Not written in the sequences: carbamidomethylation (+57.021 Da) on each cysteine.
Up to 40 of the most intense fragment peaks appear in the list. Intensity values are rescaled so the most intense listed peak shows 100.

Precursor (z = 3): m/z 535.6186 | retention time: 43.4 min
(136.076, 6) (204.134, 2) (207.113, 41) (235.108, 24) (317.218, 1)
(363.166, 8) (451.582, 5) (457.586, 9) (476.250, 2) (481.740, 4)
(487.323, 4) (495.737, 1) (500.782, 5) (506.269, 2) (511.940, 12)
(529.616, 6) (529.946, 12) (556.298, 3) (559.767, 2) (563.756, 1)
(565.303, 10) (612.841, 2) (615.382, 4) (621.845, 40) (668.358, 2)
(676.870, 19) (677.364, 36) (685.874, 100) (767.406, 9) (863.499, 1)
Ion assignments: 204.134 [y2], 317.218 [y3], 487.323 [y5], 615.382 [y6], 863.499 [y8], 500.782 [y9++], 565.303 [y10++], 621.845 [y11++], 685.874 [y12++], 457.586 [y12+++], 767.406 [y13++], 511.940 [y13+++], 235.108 [b2], 363.166 [b3], 476.250 [b4], 495.737 [b8++], 559.767 [b9++], 556.298 [y10-H2O++], 612.841 [y11-H2O++], 676.870 [y12-H2O++], 677.364 [y12-NH3++], 207.113 [a2], 529.616 [precursor-H2O+++], 529.946 [precursor-NH3+++], 136.076 [imm Y]
Shortlist:
1) AYQLEHTFQGLLGK (firm)
Modifications: none | Molecular formula: C74H113N19O21 | Monoisotopic mass: 1603.8358 Da | Mass error: -1.2 ppm | Backbone bonds with an ion: 10 of 13 | Order not shown by the fragments: T7-F8, G10-L11, G13-K14

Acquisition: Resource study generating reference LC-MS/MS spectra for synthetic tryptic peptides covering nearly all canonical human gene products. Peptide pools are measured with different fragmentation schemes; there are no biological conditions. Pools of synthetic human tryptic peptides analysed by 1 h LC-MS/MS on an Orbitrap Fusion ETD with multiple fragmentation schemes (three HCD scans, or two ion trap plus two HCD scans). Sample conditions: run type: standard. The spectra were recorded with HCD fragmentation. Sample: chemically synthesised peptides.